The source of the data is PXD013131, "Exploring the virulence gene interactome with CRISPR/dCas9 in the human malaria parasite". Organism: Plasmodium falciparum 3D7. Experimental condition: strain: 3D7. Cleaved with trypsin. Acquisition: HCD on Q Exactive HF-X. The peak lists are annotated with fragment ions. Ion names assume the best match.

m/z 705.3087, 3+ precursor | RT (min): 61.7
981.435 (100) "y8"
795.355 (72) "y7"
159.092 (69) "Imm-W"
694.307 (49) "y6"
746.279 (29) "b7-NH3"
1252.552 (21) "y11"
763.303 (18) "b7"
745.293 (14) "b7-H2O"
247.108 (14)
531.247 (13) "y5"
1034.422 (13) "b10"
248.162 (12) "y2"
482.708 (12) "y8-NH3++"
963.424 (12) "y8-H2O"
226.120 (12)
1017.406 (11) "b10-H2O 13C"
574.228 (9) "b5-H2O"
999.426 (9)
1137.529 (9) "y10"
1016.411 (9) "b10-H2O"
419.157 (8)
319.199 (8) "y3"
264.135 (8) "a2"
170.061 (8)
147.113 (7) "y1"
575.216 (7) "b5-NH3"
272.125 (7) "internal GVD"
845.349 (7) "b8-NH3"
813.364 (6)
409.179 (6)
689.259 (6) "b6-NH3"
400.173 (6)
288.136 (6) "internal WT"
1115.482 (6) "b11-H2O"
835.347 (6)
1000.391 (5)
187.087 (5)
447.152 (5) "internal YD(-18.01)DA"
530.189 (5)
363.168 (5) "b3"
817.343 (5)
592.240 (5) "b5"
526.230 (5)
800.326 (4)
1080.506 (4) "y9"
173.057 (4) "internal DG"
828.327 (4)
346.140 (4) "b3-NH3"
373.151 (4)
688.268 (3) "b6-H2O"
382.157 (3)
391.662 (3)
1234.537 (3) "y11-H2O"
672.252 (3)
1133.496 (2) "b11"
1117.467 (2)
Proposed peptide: QYANDNGVDGVWTYD(-18.01)DATK
Reliability: 0.45
Could also be: QYANDNGVDGVWTYDD(-18.01)ATK [0.45]
Localization is not certain.
Protein: Immunoglobulin G-binding protein G (spg, P06654)
Species: Streptococcus sp.
Observed mass: 2112.904 Da